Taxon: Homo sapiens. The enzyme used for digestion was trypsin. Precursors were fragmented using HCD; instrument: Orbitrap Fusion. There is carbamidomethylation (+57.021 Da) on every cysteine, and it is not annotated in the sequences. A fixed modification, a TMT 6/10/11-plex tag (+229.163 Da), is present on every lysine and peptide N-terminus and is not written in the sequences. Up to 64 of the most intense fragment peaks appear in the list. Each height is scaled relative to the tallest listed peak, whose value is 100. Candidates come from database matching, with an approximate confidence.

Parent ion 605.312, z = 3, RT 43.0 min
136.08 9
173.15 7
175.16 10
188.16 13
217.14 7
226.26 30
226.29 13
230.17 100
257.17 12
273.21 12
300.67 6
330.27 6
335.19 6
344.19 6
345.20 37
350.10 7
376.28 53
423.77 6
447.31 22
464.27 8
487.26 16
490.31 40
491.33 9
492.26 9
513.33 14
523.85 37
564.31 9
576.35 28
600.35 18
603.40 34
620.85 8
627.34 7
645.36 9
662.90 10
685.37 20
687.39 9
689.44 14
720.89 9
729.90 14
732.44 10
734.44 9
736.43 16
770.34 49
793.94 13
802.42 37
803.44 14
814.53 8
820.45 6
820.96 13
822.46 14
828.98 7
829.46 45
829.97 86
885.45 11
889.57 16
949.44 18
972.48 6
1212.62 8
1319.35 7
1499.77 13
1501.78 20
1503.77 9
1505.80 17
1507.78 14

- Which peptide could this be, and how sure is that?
  EQLSDM(ox)MMINK
Certainty: 0.95

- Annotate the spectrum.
  230.17 = cleaved tag; 350.10 = int SDM(ox); 376.28 = y1; 487.26 = b2; 490.31 = y2; 600.35 = b3; 603.40 = y3; 687.39 = b4; 734.44 = y4; 802.42 = b5; 885.45 = b6-CH4SO; 949.44 = b6

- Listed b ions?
  b2, b3, b4, b5 and b6.

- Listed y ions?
  y1, y2, y3 and y4.

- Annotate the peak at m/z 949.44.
  m/z 949.44 corresponds to b6, i.e. the first 6 residues (EQLSDM), charge 1+.